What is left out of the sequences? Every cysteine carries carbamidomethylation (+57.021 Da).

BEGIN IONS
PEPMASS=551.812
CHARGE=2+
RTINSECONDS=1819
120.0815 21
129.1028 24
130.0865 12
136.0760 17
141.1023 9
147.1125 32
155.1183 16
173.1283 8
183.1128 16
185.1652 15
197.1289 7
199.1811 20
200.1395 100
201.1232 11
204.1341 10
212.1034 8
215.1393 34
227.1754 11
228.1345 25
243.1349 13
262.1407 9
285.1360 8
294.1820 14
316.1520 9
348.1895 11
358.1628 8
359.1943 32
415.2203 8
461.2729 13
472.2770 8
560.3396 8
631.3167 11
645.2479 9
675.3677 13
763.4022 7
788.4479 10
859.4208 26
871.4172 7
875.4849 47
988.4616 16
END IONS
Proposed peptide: NISLDVLNSK
Certainty: very high, 99%
PTMs: none
Elemental formula: C47H83N13O17
Backbone bonds with an ion: 7 of 9
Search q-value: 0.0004
Neutral mass: 1101.609 Da
Ions assigned:
| m/z | ion |
|---|---|
| 129.1028 | y1-H2O |
| 130.0865 | y1-NH3 |
| 147.1125 | y1 |
| 200.1395 | a2 |
| 228.1345 | b2 |
| 316.1520 | internal-SLD |
| 348.1895 | y3 |
| 415.2203 | internal-SLDV |
| 461.2729 | y4 |
| 560.3396 | y5 |
| 675.3677 | y6 |
| 788.4479 | y7 |
| 875.4849 | y8 |

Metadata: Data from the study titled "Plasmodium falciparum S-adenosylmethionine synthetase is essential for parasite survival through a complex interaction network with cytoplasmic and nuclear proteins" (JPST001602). The sample: organism: Plasmodium falciparum; strain: NF54; extract: streptavidin pull-down of biotinylated proteins; method: nanoLC-MS/MS Orbitrap Exploris 480 DDA positive mode. The digestion used trypsin. Frag. method: HCD.